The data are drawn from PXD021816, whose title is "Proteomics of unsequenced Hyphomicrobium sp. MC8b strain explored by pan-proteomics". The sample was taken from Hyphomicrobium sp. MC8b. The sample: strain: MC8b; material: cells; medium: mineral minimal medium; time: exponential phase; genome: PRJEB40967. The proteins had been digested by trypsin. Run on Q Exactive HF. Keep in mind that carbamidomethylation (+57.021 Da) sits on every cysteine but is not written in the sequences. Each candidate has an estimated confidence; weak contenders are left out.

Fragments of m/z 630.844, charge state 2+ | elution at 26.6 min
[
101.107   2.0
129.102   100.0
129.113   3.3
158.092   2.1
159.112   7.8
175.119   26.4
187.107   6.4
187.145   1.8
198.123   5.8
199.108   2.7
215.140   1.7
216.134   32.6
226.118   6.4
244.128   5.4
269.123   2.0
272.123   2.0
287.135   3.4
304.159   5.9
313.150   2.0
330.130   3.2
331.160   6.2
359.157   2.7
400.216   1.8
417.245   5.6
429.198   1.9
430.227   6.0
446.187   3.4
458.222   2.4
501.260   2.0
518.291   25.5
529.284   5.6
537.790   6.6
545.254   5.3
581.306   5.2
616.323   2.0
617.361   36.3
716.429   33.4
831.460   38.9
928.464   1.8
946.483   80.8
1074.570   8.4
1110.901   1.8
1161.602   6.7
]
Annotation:
ion	m/z
y1 +R	175.119
y2 +E	304.159
y3 +I	417.245
y4 +T	518.291
y5 +V	617.361
y6 +V	716.429
y7 +D	831.460
y8 +D	946.483
y9 +K	1074.570
y9++	537.790
y10 +S	1161.602
y10++	581.306
b2 +VS	187.107
b4 +KD	430.227
b5 +D	545.254
y1-NH3	158.092
y2-NH3	287.135
y3-NH3	400.216
y4-NH3	501.260
y8-H2O	928.464
y9-NH3++	529.284
a2	159.112
internal TI-CO	187.145
internal SK-H2O	198.123
internal TI	215.140
internal SK	216.134
internal KD	244.128
internal SKD-H2O	313.150
internal DDV	330.130
internal SKD	331.160
internal KDD	359.157
internal DDVV	429.198
internal SKDD	446.187
internal KDDV	458.222
imm K	101.107
imm R	129.113
Plausible peptides:
  VSKDDVVTIER (very high, 99%)
Mods: none | Monoisotopic mass: 1259.6721 Da | Backbone bonds with an ion: 10 of 10 | Residues the ladder does not order: none